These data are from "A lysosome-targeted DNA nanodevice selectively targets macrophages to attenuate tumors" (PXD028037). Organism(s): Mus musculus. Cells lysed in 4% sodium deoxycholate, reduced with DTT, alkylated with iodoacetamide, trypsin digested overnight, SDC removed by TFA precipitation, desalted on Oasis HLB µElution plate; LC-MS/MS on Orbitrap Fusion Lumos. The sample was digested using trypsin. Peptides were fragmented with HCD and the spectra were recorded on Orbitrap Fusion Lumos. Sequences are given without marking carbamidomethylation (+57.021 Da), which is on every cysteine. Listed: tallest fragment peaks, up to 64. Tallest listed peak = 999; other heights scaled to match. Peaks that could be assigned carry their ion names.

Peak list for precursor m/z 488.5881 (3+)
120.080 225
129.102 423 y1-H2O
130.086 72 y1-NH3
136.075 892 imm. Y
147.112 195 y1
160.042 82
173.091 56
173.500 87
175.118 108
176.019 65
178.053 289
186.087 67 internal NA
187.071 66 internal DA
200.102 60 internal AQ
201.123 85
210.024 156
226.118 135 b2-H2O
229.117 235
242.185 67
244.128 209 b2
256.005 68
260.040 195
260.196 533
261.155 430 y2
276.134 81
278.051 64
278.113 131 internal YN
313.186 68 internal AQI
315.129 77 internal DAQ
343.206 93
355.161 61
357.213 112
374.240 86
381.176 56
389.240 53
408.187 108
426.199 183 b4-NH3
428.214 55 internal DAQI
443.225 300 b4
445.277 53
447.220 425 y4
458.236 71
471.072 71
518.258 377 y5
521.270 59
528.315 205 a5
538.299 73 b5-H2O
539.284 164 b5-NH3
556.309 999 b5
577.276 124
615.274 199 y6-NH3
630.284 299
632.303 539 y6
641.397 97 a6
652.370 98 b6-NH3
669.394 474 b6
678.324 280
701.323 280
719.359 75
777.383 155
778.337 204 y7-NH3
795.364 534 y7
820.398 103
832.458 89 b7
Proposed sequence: KDAQILYNAGENK (99%)
Formula: C63H102N18O22
Error: +0.6 ppm